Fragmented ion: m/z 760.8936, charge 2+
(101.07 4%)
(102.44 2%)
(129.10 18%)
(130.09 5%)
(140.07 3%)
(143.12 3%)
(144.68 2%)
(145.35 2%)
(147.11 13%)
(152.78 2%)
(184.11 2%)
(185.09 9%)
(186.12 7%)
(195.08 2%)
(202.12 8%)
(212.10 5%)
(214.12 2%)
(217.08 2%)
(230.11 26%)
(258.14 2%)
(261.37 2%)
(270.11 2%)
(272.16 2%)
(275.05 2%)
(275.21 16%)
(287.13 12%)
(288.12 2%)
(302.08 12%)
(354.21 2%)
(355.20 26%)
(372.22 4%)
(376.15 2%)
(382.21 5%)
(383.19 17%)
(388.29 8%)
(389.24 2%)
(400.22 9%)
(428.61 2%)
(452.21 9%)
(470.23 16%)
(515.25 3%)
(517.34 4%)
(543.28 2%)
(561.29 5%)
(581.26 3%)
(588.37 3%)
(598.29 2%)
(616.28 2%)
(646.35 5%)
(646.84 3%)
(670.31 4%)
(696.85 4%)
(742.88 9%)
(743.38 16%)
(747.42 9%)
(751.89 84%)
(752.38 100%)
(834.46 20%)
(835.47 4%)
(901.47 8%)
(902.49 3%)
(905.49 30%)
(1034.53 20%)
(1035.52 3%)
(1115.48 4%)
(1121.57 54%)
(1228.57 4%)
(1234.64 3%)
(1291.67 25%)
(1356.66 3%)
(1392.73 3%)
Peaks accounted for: 101.07 (a(1)); 129.10 (y(1)-H2O); 130.09 (y(1)-NH3); 147.11 (y(1)); 202.12 (a(2)); 212.10 (b(2)-H2O); 217.08 (SE internal); 230.11 (b(2)); 258.14 (GLS internal); 270.11 (b(3)-NH3); 275.21 (y(2)); 287.13 (b(3)); 372.22 (a(4)); 382.21 (b(4)-H2O); 383.19 (b(4)-NH3); 388.29 (y(3)); 400.22 (b(4)); 470.23 (b(5)-NH3); 517.34 (y(4)); 561.29 (y(10)++); 646.35 (y(12)++); 670.31 (b(7)-NH3); 696.85 (y(13)++); 747.42 (y(6)); 751.89 (precursor-H2O++); 752.38 (precursor-NH3++); 834.46 (y(7)); 905.49 (y(8)); 1034.53 (y(9)); 1115.48 (b(11)-H2O); 1121.57 (y(10)); 1228.57 (b(12)-H2O); 1234.64 (y(11)); 1291.67 (y(12)); 1356.66 (b(13)-H2O); 1392.73 (y(13))
Ranking: {"QTGLSEASTEELKK": "very high, 99%"}
PTMs: none
Elemental formula: C63H109N17O26
Calculated mass: 1519.7730 Da
Intensity explained: 78%
Cleavages seen: 12 of 13
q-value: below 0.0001
Neutral mass: 1519.773 Da
Order not shown by the fragments: T9-E10

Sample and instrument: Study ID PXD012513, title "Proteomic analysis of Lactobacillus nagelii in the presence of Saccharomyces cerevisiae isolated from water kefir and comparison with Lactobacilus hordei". Sample conditions: organism: Liquorilactobacillus hordei; strain: TMW 1.1822; material: whole culture cells; treatment: none (single culture); time: 10 hour; medium: water kefir medium. The proteins were cleaved with trypsin. Data were collected with HCD fragmentation on Q Exactive HF.